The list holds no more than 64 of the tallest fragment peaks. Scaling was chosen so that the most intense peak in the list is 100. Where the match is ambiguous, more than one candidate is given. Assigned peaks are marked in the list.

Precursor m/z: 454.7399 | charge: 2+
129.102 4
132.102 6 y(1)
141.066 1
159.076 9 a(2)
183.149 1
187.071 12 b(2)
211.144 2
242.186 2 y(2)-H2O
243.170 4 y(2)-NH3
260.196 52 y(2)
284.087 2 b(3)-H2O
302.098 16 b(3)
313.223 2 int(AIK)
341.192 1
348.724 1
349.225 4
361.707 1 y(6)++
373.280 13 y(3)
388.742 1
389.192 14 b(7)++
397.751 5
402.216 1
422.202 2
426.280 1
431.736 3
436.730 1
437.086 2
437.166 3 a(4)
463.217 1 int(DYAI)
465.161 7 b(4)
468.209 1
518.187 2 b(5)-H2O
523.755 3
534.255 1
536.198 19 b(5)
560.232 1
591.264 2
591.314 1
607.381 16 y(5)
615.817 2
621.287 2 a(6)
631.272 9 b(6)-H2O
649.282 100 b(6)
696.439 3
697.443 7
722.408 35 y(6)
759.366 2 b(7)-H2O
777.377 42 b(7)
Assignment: DADYAIKI, probability 99%
Monoisotopic mass: 907.4651 Da
Protein match: Splicing factor 3B subunit 4 (SF3B4, Q15427)
Protein positions: 66-73
Protein's organism: Homo sapiens
Measured neutral mass: 907.465 Da
Order not shown by the fragments: D1-A2

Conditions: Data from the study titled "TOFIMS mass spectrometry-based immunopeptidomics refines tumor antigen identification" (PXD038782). The biological source of the sample is Homo sapiens. HLA class I and II immunoaffinity purification (W6/32, Tü39, L243); peptides analysed in technical replicates on nanoElute-timsTOF Pro in PASEF mode with CID, or on Ultimate 3000-Orbitrap Fusion Lumos with CID/HCD, 90 min gradient. Conditions of this sample: extract: HLA ligand immunoaffinity purification; method: Orbitrap Fusion Lumos DDA. The workflow contained no protease digestion step. Tandem mass spectra were obtained by CID.